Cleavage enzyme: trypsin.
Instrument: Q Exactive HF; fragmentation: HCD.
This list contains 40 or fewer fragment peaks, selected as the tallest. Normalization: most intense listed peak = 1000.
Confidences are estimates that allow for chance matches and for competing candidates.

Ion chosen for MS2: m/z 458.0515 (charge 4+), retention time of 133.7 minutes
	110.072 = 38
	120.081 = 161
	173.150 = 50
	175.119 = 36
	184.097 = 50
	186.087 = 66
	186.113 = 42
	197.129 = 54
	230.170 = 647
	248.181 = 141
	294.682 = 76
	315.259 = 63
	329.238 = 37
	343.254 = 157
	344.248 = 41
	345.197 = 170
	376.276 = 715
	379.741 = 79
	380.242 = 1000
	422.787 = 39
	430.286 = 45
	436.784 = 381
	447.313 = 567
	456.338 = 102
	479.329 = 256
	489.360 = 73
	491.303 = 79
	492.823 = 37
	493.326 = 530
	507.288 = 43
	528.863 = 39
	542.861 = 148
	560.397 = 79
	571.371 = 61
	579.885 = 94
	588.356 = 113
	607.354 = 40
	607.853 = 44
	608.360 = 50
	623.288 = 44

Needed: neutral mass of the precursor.
1828.177 Da, the result of (m/z minus 1.00728) times 4.

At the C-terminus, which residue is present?
K, lysine.

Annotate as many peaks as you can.
376.276 → y1 +K[TMT6plex]
447.313 → y2 +A
560.397 → y3 +I
380.242 → b3^2 +[TMT6plex]-K[TMT6plex]GD
436.784 → b4^2 +L
493.326 → b5^2 +L
542.861 → b6^2 +V
571.371 → b7^2 +G
430.286 → y2-NH3
186.087 → GQ internal
230.170 → intact tag

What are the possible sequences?
[TMT6plex]-K[TMT6plex]GDLLVGQIAK[TMT6plex]
Confidence: 0.99

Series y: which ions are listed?
y1, y2 and y3.

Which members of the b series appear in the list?
b3, b4, b5, b6 and b7.

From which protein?
Chaperone protein dnaK (dnaK, Q4G366), residues 45 to 55.

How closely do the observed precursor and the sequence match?
The expected m/z is 458.0511, making the error +0.8 ppm.